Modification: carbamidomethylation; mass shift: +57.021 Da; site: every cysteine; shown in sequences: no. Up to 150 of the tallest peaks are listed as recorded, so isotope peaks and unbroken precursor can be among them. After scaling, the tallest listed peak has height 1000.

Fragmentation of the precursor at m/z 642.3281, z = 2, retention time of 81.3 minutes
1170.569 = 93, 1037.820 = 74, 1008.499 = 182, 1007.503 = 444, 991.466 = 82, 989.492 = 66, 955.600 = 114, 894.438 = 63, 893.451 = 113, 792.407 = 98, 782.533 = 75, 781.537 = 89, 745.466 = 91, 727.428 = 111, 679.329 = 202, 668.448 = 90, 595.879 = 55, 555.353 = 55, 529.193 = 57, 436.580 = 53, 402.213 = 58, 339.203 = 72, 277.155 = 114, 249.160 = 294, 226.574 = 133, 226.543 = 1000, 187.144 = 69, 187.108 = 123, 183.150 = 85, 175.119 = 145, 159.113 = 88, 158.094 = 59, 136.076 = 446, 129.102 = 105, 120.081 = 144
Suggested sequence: IYNTLMELMR
Probability: 0.99
Modifications: none; Intensity explained: 45%; Cleavages seen: 6 of 9; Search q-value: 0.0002; Order taken from the database: M6-M9
Fragment matches: Y immonium 136.076, y1-NH3+ 158.094, y1+ 175.119, a2+ 249.160, b2+ 277.155, y3-NH3+ 402.213, y5+ 679.329, y6+ 792.407, y7+ 893.451, y8-H2O+ 989.492, y8+ 1007.503, y8+ M+1 1008.499, y9+ 1170.569

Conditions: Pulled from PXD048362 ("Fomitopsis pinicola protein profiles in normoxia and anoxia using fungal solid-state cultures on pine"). The biological material was derived from Fomitopsis pinicola. Enzyme used for proteolysis: trypsin. Mass spectrometer used: Orbitrap Exploris 480.